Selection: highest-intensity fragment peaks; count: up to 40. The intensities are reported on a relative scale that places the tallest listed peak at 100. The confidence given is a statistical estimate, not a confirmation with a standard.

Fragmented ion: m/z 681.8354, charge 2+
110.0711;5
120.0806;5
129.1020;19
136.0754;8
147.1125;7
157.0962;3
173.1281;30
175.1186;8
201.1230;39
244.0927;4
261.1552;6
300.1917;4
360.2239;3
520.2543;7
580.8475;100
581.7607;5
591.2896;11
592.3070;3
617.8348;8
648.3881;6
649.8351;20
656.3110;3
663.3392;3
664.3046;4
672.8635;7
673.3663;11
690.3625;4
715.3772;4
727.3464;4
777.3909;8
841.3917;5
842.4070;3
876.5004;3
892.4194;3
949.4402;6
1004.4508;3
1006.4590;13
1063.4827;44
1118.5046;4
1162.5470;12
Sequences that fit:
- SLVGGGDSVAC[Carbamidomethyl]VNK, probability 99%
PTMs: carbamidomethylation on C11
Elemental formula: C55H95N17O21S
Theoretical neutral mass: 1361.6609 Da
Cleavages seen: 12 of 13
Termini: one end was not made by the enzyme
Order not shown by the fragments: S1-L2
Explained peaks:
129.1020	y1-18
147.1125	y1
157.0962	int. VG
173.1281	a2
201.1230	b2
261.1552	y2
300.1917	b3
360.2239	y3
520.2543	y4
591.2896	y5
690.3625	y6
777.3909	y7
892.4194	y8
949.4402	y9
1006.4590	y10
1063.4827	y11
1162.5470	y12

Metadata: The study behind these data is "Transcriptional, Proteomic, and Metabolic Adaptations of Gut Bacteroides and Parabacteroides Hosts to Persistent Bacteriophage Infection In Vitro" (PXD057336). Enzymatic digestion was performed using trypsin. How were the spectra acquired? On Orbitrap Exploris 480, using HCD.